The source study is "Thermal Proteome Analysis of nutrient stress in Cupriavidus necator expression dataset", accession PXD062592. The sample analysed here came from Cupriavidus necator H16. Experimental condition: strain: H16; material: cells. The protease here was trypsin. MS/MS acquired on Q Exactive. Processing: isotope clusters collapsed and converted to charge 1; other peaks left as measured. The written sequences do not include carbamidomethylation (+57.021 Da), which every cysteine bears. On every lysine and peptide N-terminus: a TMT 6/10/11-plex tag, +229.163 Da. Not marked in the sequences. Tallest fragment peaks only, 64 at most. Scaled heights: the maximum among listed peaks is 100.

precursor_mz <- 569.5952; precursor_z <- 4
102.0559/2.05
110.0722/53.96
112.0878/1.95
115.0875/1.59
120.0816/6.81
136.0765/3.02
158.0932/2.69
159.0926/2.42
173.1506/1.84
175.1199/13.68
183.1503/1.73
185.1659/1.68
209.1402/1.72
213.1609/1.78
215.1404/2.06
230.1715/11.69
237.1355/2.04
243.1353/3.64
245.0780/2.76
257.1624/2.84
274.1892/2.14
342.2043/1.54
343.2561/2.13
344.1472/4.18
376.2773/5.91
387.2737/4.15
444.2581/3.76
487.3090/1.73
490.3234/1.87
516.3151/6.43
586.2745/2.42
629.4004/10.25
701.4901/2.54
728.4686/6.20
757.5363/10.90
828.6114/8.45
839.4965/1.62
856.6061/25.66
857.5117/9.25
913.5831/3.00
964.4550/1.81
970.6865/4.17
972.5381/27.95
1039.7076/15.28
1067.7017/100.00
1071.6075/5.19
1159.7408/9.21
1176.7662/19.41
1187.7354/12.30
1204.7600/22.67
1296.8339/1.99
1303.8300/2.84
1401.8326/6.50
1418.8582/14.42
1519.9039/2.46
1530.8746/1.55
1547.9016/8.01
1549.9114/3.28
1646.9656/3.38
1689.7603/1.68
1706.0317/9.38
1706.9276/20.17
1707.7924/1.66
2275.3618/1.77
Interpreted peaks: y1 +R 175.1199, y2 +V 274.1892, y3 +I 387.2737, y4 +E 516.3151, y5 +L 629.4004, y6 +V 728.4686, y7 +E 857.5117, y8 +D 972.5381, y9 +V 1071.6075, b3 +GIK 757.5363, b4 +V 856.6061, b6 +PN 1067.7017, b7 +H 1204.7600, b8 +V 1303.8300, b9 +D 1418.8582, b10 +E 1547.9016, b11 +V 1646.9656, y1-NH3 158.0932, y2-NH3 257.1624, y7-H2O 839.4965, b7-NH3 1187.7354, b9-NH3 1401.8326, b10-NH3 1530.8746, a4 828.6114, a6 1039.7076, a7 1176.7662, a10 1519.9039, prec 2275.3618, int. VL-CO 185.1659, int. HV-CO 209.1402, int. VL 213.1609, int. LE-CO 215.1404, int. HV 237.1355, int. LE 243.1353, int. DE 245.0780, int. EVL 342.2043, int. VDE 344.1472, Imm-E 102.0559, Imm-H 110.0722, Imm-R-NH3 112.0878, tag ion 230.1715
Potential peptides:
1) GIKVPNHVDEVLEIVR - 99%
Mods: only the fixed ones
Elemental formula: C97[13C]8H177N25[15N]2O28
Theoretical neutral mass: 2274.3465 Da
Precursor mass error: +2.3 ppm
Matched intensity: 82%
Bond coverage: 12 of 15
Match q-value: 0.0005
Protein match: thioredoxin-dependent peroxiredoxin (H16_A2269, Q0K9F5)